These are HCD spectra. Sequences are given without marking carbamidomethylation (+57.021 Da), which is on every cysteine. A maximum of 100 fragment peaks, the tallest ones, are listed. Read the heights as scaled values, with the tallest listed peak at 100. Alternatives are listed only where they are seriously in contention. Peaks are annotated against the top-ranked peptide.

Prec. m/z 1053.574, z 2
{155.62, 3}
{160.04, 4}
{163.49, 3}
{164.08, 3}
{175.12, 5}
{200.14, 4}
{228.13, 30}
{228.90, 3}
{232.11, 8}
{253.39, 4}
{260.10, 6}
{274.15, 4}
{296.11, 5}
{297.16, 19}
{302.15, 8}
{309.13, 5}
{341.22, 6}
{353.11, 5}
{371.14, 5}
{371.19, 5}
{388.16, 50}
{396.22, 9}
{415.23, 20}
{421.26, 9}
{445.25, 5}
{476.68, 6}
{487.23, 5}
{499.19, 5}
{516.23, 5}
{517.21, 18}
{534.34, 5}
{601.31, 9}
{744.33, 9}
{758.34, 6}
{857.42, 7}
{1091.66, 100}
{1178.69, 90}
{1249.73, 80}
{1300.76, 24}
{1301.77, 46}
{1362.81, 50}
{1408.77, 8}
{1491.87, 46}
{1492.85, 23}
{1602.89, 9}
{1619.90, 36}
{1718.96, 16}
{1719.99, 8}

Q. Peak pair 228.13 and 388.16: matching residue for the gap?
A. The residue mass of cysteine (C) with carbamidomethylation is 160.03, which matches the gap of 160.03.

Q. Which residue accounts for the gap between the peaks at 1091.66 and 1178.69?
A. Subtraction gives 87.03, which matches the residue mass of serine (S) (87.03).

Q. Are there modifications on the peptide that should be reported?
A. No, nothing to report.

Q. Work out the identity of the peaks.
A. y1 +R = 175.12; y3 +FV = 421.26; y4 +I = 534.34; y9 = 1091.66; y10 +S = 1178.69; y11 +A = 1249.73; y12 +L = 1362.81; y13 +E = 1491.87; y14 +Q = 1619.90; b2 +VQ = 228.13; b3 +C = 388.16; b4 +V = 487.23; b6 +QE = 744.33; b7 +L = 857.42; y14-NH3 = 1602.89; b3-NH3 = 371.14; a2 = 200.14; internal CV-CO = 232.11; internal CV = 260.10; internal QEL = 371.19; internal QCVQ = 516.23; internal CVQE = 517.21

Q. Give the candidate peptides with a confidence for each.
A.
  VQCVQELASPSLLFIFVR, almost certain

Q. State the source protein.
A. Eukaryotic translation initiation factor 4 gamma 1 (EIF4G1, Q04637), residues 1263 to 1280.

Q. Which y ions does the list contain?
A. y1, y3, y4, y9, y10, y11, y12, y13 and y14.

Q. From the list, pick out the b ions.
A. b2, b3, b4, b6 and b7.

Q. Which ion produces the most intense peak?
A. You are looking at y9 at m/z 1091.66, which corresponds to the last 9 residues (PSLLFIFVR), charge 1+.